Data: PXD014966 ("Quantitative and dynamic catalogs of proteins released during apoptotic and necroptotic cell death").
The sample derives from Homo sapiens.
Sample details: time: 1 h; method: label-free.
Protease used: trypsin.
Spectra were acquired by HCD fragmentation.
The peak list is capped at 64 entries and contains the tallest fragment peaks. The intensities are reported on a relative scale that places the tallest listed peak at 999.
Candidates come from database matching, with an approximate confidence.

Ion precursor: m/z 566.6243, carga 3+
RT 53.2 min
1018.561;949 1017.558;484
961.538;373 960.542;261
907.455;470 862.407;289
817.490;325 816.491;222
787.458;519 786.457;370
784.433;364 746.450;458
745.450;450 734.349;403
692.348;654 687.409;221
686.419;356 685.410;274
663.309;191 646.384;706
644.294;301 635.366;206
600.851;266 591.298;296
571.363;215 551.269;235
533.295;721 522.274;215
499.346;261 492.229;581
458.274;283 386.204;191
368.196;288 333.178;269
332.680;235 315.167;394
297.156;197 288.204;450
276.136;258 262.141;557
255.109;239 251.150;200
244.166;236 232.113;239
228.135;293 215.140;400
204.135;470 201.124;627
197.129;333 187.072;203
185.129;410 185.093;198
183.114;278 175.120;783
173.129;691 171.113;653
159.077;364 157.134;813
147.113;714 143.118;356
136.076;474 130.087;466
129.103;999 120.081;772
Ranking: {"ALILHDDEVTVTEDK": "very high, 99%"}
Elemental formula: C73H120N18O28; Theoretical neutral mass: 1696.8519 Da; Precursor mass error: -0.5 ppm; Explained intensity: 24%; Bond coverage: 8 of 14; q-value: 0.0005; Protein match: Large ribosomal subunit protein P1 (RPLP1, P05386); Residues: 13-27; Species: Homo sapiens; Measured neutral mass: 1696.851 Da; Termini: one end was not made by the enzyme; Residues the ladder does not order: A1-L2, H5-E8, T12-E13
Interpreted peaks: y1 at 147.113, y2 at 262.141, y4 at 492.229, y5 at 591.298, y6 at 692.348, y11^2 at 644.294, b2 at 185.129, b8 at 907.455, y1-H2O at 129.103, y1-NH3 at 130.087, a2 at 157.134